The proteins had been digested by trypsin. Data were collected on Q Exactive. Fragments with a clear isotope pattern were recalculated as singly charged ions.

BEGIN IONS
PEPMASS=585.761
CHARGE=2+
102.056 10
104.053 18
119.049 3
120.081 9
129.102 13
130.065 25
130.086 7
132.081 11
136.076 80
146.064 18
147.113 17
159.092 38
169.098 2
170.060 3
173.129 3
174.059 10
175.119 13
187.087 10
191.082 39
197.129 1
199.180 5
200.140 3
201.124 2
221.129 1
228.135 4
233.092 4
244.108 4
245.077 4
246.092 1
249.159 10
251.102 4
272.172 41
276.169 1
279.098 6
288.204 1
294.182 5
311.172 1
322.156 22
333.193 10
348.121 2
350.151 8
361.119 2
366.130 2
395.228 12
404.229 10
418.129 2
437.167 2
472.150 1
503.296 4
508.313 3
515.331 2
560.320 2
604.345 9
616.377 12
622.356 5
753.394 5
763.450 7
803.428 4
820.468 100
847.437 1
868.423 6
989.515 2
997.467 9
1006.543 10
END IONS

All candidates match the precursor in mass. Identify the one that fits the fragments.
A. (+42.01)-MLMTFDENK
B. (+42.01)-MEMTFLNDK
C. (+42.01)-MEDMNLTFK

C, peptide (+42.01)-MEDMNLTFK.

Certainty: almost certain
Interpreted peaks: 147.113 -> y1, 294.182 -> y2, 395.228 -> y3, 508.313 -> y4, 622.356 -> y5, 753.394 -> y6, 868.423 -> y7, 997.467 -> y8, 174.059 -> b1, 418.129 -> b3, 129.102 -> y1-H2O, 130.086 -> y1-NH3, 276.169 -> y2-H2O, 604.345 -> y5-H2O, 146.064 -> a1, 361.119 -> internal DMN, 102.056 -> E immonium, 104.053 -> M immonium, 120.081 -> F immonium